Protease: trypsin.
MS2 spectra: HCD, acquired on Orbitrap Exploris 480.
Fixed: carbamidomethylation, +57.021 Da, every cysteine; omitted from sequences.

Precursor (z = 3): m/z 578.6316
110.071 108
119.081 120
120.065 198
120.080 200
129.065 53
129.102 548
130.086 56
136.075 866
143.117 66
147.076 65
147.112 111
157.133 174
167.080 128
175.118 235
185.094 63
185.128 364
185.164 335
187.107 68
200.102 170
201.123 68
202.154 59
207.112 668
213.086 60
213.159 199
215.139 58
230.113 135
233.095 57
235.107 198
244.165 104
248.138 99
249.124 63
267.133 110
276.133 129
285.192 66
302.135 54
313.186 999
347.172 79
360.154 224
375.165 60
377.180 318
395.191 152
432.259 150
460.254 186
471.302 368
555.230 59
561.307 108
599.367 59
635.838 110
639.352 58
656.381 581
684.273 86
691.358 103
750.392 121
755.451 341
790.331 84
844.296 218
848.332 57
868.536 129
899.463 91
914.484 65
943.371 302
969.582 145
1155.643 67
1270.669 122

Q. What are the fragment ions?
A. y1 +R = 175.118; y4 +PAK = 471.302; y6 +GQ = 656.381; y7 +V = 755.451; y8 +L = 868.536; y9 +T = 969.582; y11 +GE = 1155.643; y12 +D = 1270.669; y12++ = 635.838; y14++ +TQ = 750.392; b2 +AY = 235.107; y6-NH3 = 639.352; y13-NH3++ = 691.358; b8-H2O = 848.332; a2 = 207.112; immonium Y = 136.075

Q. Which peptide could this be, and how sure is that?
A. AYTQDGETLVGQPAKR (confidence 0.99)

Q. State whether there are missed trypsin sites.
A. The enzyme failed to cut after K15, giving a count of 1.

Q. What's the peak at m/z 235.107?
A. The peak at m/z 235.107 belongs to b2, i.e. the first 2 residues (AY), charge 1+.

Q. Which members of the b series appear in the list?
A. b2.